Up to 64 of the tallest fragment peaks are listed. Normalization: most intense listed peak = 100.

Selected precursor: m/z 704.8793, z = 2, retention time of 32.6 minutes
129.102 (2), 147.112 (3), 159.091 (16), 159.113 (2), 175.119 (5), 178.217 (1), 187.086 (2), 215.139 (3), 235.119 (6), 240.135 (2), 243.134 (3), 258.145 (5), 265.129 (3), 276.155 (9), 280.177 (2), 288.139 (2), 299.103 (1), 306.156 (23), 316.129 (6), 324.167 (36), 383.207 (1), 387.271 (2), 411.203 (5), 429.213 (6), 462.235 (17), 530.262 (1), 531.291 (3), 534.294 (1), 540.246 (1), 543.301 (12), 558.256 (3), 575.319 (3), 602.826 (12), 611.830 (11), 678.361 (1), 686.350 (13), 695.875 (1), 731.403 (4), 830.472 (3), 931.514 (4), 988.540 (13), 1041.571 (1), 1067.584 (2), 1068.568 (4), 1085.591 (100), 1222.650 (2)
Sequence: SVHPGTVQSELVR
Confidence: 99%
Monoisotopic mass: 1407.7470 Da
Bonds covered: 8 of 12
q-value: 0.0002
Observed mass: 1407.744 Da
Ion assignments:
159.113 → a2
175.119 → y1
215.139 → int EL-CO
235.119 → int HP
240.135 → int GTV-H2O
243.134 → int EL
258.145 → int GTV
306.156 → b3-H2O
324.167 → b3
387.271 → y3
534.294 → y10-H2O++
543.301 → y10++
602.826 → y11-H2O++
611.830 → y11++
678.361 → b7
695.875 → p-H2O++
731.403 → y6
830.472 → y7
931.514 → y8
988.540 → y9
1067.584 → y10-H2O
1068.568 → y10-NH3
1085.591 → y10
1222.650 → y11

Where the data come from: Sample species: Homo sapiens. Experimental condition: material: retinal pigment epithelium, organelle-enriched fraction; clinical group: early AMD (Minnesota Grading System stage 2). Enzymatic digestion was performed using trypsin. The instrument in this experiment was Orbitrap Fusion Lumos.